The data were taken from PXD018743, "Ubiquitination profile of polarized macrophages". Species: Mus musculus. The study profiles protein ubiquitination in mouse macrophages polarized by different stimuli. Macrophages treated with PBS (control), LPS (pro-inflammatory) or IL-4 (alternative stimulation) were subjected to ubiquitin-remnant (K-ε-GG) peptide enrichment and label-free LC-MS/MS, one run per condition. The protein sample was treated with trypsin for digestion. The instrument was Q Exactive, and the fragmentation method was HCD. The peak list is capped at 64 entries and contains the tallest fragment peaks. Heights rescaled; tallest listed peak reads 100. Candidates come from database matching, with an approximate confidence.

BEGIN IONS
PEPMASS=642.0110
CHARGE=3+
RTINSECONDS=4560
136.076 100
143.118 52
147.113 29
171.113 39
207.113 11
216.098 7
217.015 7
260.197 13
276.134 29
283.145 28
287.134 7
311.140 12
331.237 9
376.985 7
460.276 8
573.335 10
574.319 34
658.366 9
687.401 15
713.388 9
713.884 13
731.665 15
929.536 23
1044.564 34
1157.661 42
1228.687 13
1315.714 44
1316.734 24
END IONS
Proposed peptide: VAYFQSALDK(gg)LNEAIK
P(correct): 0.99
Molecular formula: C87H138N22O27; Theoretical neutral mass: 1923.0102 Da; Bonds covered: 12 of 15; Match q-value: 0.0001; Protein's organism: Mus musculus; Measured neutral mass: 1923.011 Da; Stretches of unproven order: V1-A2, Y3-Q5
Peak identities: 136.076 is imm. Y, 143.118 is a2, 147.113 is y1, 171.113 is b2, 216.098 is int(QS), 260.197 is y2, 276.134 is int(FQ), 283.145 is int(YF-CO), 287.134 is int(QSA), 311.140 is int(YF), 331.237 is y3, 460.276 is y4, 574.319 is y5, 658.366 is y11 2+, 687.401 is y6, 713.388 is y12-H2O 2+, 713.884 is y12-NH3 2+, 929.536 is y7, 1044.564 is y8, 1157.661 is y9, 1228.687 is y10, 1315.714 is y11